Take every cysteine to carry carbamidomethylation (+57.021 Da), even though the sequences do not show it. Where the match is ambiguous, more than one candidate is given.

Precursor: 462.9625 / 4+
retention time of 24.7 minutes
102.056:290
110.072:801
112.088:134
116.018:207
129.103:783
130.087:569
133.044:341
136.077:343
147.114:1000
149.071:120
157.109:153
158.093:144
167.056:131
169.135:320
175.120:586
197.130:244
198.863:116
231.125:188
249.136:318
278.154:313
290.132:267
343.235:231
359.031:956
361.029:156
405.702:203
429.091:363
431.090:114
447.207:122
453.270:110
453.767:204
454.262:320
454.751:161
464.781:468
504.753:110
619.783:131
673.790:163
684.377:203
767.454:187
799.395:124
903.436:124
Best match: KHSEEDDDRYACPVK [high]
Molecular formula: C76H117N23O29S; Intensity explained: 44%; From protein: NAD(+) diphosphatase (CAALFM_C602410WA, A0A1D8PPW7); Residues: 277-291; Observed mass: 1847.821 Da; Residues the ladder does not order: K1-E5, D8-A11, P13-V14
Explained peaks:
102.056:290 imm E
110.072:801 imm H
112.088:134 imm R-NH3
116.018:207 ?
129.103:783 y1-H2O
130.087:569 y1-NH3
133.044:341 imm C(cam)
136.077:343 imm Y
147.114:1000 y1
149.071:120 ?
157.109:153 ?
158.093:144 ?
167.056:131 ?
169.135:320 ?
175.120:586 ?
197.130:244 ?
198.863:116 ?
231.125:188 ?
249.136:318 b2-NH3
278.154:313 ?
290.132:267 ?
343.235:231 y3
359.031:956 ?
361.029:156 ?
405.702:203 ?
429.091:363 ?
431.090:114 ?
447.207:122 ?
453.270:110 ?
453.767:204 ?
454.262:320 ?
454.751:161 ?
464.781:468 ?
504.753:110 y8(2+)
619.783:131 y10(2+)
673.790:163 b11(2+)
684.377:203 ?
767.454:187 ?
799.395:124 ?
903.436:124 ?

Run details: This one is from Candida albicans. The digestion used trypsin. MS instrument: LTQ Orbitrap Elite | fragmentation: HCD.